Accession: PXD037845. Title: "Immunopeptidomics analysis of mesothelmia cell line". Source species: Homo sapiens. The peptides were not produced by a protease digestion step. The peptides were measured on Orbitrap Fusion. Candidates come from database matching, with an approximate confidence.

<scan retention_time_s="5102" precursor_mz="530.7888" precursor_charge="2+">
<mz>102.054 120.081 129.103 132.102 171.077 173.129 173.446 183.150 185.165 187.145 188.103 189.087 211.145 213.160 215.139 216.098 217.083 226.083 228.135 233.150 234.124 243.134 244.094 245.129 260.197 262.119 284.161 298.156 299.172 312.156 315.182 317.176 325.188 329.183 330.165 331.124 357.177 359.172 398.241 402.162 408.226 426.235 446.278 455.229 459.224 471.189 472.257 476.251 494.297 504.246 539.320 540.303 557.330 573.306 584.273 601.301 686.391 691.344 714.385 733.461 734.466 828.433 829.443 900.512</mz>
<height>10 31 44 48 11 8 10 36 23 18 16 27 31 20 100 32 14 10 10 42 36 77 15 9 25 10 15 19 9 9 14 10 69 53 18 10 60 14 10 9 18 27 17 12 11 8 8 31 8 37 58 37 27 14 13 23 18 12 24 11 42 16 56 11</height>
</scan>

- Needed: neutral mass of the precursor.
  Result 1059.563 Da; calc: (m/z − 1.00728) × 2.

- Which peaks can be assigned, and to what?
  102.054 (imm. E); 120.081 (imm. F); 132.102 (y1); 183.150 (internal-PL-CO); 188.103 (internal-NT-CO); 211.145 (internal-PL); 215.139 (a2); 216.098 (internal-NT); 226.083 (internal-EN-H2O); 228.135 (internal-LN); 233.150 (y2); 234.124 (internal-NF-CO); 243.134 (b2); 244.094 (internal-EN); 245.129 (internal-FP); 262.119 (internal-NF); 325.188 (internal-PLN); 329.183 (a3); 330.165 (y3-NH3); 357.177 (b3); 359.172 (internal-NFP); 426.235 (internal-PLNT); 472.257 (internal-NFPL); 476.251 (a4); 504.246 (b4); 539.320 (y5-H2O); 540.303 (y5-NH3); 557.330 (y5); 573.306 (a5); 584.273 (b5-NH3); 601.301 (b5); 686.391 (y6-H2O); 714.385 (b6); 828.433 (b7)

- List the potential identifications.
  LENFPLNTI 0.99

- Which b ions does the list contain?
  b2, b3, b4, b5, b6 and b7.

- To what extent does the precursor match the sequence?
  Theory gives m/z 530.7873; the error is then +2.8 ppm.

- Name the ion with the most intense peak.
  The signal at m/z 215.139 corresponds to a2, namely the first 2 residues (LE), charge 1+, minus CO.